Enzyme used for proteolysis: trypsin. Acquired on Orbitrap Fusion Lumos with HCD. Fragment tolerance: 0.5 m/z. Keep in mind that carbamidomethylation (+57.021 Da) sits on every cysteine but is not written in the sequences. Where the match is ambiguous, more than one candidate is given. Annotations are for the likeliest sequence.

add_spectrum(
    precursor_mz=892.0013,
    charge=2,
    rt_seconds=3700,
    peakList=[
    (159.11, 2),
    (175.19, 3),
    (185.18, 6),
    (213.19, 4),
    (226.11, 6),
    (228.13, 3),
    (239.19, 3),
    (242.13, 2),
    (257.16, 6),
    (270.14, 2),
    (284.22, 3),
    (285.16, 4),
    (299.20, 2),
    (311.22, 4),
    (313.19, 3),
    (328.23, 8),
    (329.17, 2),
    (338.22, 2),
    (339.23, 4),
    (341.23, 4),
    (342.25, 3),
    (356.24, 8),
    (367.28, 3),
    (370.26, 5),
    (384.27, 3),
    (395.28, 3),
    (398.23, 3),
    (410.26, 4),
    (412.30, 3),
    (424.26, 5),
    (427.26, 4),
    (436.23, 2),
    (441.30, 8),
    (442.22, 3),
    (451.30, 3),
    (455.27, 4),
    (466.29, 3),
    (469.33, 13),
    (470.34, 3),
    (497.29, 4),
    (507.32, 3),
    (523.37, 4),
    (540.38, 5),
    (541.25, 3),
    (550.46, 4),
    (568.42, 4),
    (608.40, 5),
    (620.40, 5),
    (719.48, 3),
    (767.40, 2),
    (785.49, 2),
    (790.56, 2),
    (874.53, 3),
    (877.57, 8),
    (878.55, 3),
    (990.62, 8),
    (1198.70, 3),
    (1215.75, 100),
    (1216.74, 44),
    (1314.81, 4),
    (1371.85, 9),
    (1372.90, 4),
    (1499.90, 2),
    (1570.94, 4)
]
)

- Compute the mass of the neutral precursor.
  1781.988 Da, found by subtracting 1.00728 from the m/z and multiplying the difference by 2.

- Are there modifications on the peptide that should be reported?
  No reportable modification.

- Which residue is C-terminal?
  It is arginine (R).

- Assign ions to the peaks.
  175.19 y1
436.23 y3
507.32 y4
620.40 y5
719.48 y6
790.56 y7
877.57 y8
990.62 y9
1215.75 y11
608.40 y11^2
1314.81 y12
1371.85 y13
1499.90 y15
1570.94 y16
213.19 b2
284.22 b3
341.23 b4
412.30 b5
469.33 b6
568.42 b7
1198.70 y11-17
451.30 b6-18
550.46 b7-18
185.18 a2
384.27 a5
441.30 a6
540.38 a7
470.34 b6+i
878.55 y8+i
1216.74 y11+i
1372.90 y13+i

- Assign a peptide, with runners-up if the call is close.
  LVAGAGVPQLSAVLACTR
Confidence: very strong, 99%

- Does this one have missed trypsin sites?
  None present.

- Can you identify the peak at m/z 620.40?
  It is y5 at m/z 620.40: the last 5 residues (LACTR), charge 1+.